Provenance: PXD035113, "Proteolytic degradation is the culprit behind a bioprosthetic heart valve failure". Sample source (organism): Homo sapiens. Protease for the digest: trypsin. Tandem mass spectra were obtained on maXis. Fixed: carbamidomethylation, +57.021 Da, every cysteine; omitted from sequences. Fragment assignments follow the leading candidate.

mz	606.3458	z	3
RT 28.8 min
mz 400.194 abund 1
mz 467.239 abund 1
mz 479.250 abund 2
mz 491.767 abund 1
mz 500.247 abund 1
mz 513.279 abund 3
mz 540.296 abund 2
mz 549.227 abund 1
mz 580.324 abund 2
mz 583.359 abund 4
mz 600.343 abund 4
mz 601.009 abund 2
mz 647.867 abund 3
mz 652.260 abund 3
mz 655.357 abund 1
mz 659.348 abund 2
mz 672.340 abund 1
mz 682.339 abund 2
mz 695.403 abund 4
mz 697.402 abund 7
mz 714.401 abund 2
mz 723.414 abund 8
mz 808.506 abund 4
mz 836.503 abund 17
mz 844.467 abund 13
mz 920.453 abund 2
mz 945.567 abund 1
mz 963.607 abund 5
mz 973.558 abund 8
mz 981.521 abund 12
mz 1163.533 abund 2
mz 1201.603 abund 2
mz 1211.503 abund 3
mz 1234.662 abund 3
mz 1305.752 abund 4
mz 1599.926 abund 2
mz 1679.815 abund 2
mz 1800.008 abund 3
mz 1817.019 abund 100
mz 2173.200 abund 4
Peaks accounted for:
  583.359 y5
  697.402 y6 +N
  844.467 y7 +F
  981.521 y8 +H
  400.194 b3 +RNE
  513.279 b4 +I
  723.414 b6 +PL
  836.503 b7 +I
  973.558 b8 +H
  1234.662 b10 +FN
  659.348 b11-H2O^2+
  808.506 a7
  945.567 a8
  600.343 parent-H2O^3+
  1817.019 parent
Proposed peptides: {"RNEIPLIHFNTPIPR": "99%"}
Modified residues: none
Formula: C83H133N25O21
Precursor error: +2.6 ppm
Backbone bonds with an ion: 7 of 14